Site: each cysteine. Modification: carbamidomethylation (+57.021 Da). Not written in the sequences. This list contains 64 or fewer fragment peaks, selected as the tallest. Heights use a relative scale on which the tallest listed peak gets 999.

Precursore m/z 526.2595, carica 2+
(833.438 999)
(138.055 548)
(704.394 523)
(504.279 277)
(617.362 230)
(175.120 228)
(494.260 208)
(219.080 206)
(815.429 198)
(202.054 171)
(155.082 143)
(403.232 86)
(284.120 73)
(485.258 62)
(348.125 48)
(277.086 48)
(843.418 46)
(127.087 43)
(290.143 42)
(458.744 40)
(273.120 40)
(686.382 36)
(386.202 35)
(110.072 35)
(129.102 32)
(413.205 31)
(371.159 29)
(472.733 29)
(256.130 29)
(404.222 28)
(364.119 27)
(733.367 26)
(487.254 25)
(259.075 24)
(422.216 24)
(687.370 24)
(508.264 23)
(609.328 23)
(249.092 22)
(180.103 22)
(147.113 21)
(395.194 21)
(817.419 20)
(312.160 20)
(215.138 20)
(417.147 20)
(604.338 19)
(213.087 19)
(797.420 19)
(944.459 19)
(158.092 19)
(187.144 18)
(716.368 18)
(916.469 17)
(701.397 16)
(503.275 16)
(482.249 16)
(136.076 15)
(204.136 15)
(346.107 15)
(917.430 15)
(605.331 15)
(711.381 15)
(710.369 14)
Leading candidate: AM[Oxidation]ESLTLDR
Confidence: firm
Close rivals: nothing close
Chemical formula: C42H74N12O17S
Mass error: +2.7 ppm
Matched intensity: 69%
Bonds covered: 7 of 8
Precursor neutral mass: 1050.504 Da
Fragment annotation: b2-CH4SO = 155.082, y1-NH3 = 158.092, y1 = 175.120, int LT-CO = 187.144, int LT = 215.138, b2 = 219.080, int M[Oxidation]E-CO = 249.092, int M[Oxidation]E-H2O = 259.075, y2-NH3 = 273.120, int M[Oxidation]E = 277.086, y2 = 290.143, int M[Oxidation]ES-H2O = 346.107, b3 = 348.125, int M[Oxidation]ES = 364.119, b4-CH4SO = 371.159, y3-NH3 = 386.202, y3 = 403.232, b4-H2O = 417.147, y4-NH3 = 487.254, precursor-CH4SO 2+ = 494.260, y4 = 504.279, y5 = 617.362, y6-H2O = 686.382, y6-NH3 = 687.370, y6 = 704.394, y7-H2O = 815.429, y7 = 833.438, y8-CH4SO = 916.469

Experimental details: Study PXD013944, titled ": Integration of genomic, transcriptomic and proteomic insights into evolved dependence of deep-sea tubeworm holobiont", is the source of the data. Sample details: organism: Paraescarpia echinospica with endosymbiont; material: trophosome; setting: deep-sea cold seep. Digestion of the proteins employed trypsin. Which instrument? LTQ Orbitrap.